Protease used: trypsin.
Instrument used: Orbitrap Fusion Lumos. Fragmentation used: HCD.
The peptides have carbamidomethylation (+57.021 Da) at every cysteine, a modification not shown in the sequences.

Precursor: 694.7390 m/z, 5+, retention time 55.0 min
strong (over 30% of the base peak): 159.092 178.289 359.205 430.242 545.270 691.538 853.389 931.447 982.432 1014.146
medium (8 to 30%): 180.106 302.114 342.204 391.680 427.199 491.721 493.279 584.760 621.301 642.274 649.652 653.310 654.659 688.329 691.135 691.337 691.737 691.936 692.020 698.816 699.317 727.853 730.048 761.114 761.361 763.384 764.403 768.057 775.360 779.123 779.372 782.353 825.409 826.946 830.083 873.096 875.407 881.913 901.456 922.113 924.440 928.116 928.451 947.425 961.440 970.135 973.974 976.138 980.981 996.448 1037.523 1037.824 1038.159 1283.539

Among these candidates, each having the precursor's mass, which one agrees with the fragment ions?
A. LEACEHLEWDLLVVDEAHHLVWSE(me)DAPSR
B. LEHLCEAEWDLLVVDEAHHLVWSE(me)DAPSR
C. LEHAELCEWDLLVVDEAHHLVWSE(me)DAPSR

B = LEHLCEAEWDLLVVDEAHHLVWSE(me)DAPSR. b and y ions matched to peaks: 27 for A, 31 for B and 27 for C.

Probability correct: 90%
Peak assignments: {"359.205": "y3", "545.270": "y5", "982.432": "b8", "430.242": "y4", "159.092": "Imm-W", "1014.146": "b25 3+", "853.389": "b7", "931.447": "y16 2+", "691.538": "p-NH3 5+ isotope", "980.981": "y17 2+", "830.083": "y21 3+", "180.106": "y3 2+", "691.337": "p-NH3 5+", "782.353": "b6", "642.274": "b10 2+", "768.057": "y20 3+", "928.451": "b23 3+ isotope", "691.737": "p-NH3 5+ 2nd isotope", "427.199": "b7 2+", "775.360": "y7", "961.440": "y8", "691.135": "p-H2O 5+", "1038.159": "b26 3+ isotope", "873.096": "y22 3+", "688.329": "y6", "881.913": "y15 2+", "491.721": "b8 2+", "1283.539": "b10", "692.020": "y18 3+", "302.114": "int WD", "928.116": "b23 3+", "699.317": "b11 2+ isotope", "698.816": "b11 2+", "584.760": "b9 2+", "1037.523": "y18 2+", "621.301": "y16 3+", "691.936": "p-NH3 5+ 3rd isotope", "653.310": "b5", "342.204": "int DLL", "1037.824": "b26 3+", "391.680": "b6 2+", "493.279": "b4"}